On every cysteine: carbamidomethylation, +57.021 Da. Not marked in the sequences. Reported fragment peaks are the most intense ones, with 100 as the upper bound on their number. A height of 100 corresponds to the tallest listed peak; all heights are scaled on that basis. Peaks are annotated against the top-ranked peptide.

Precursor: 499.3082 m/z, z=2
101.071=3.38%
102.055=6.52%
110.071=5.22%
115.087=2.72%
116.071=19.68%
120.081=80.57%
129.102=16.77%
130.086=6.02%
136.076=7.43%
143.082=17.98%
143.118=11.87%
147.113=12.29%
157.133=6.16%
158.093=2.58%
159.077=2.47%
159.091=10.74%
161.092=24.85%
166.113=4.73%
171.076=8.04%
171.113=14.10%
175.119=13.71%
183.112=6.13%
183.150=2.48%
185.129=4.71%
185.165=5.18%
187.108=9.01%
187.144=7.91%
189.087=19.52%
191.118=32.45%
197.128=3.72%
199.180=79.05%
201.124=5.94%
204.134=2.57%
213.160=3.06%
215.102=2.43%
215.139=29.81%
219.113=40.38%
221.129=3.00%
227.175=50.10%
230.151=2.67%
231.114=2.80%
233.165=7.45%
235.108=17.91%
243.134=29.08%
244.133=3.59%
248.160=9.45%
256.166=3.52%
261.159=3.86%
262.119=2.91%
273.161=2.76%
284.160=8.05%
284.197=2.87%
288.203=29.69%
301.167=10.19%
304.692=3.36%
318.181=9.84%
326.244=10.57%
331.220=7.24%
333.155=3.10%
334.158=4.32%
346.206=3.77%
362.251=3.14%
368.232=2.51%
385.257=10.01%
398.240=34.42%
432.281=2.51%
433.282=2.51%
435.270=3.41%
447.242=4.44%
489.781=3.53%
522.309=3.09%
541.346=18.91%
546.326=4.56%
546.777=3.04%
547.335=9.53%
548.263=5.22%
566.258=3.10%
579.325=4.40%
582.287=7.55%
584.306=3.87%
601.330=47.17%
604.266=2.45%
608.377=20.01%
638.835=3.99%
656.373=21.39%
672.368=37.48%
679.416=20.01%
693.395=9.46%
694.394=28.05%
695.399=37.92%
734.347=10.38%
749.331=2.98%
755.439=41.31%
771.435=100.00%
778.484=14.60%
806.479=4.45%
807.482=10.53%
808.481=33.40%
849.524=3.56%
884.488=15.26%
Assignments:
m/z 158.093: y(1)-NH3
m/z 175.119: y(1)
m/z 199.180: a(2)
m/z 227.175: b(2)
m/z 284.197: int. IVA
m/z 288.203: y(2)
m/z 301.167: y(5)^2
m/z 326.244: b(3)
m/z 584.306: y(5)-NH3
m/z 601.330: y(5)
m/z 672.368: y(6)
m/z 771.435: y(7)
Best match: LIVAPTDLR [95%]
Elemental formula: C45H80N12O13
Error: +5.1 ppm
Bonds covered: 5 of 8
Neutral mass: 996.602 Da
Another precursor seems to contribute: STLFNALTK, charge 2, m/z 497.78; its peaks: y(1) 147.113, b(2) 189.087, y(2) 248.160, y(4) 432.281, y(5) 546.326, y(6) 693.395, y(7) 806.479

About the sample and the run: The enzyme used for digestion was trypsin. Spectra were acquired by HCD fragmentation; the instrument was Orbitrap Exploris 480.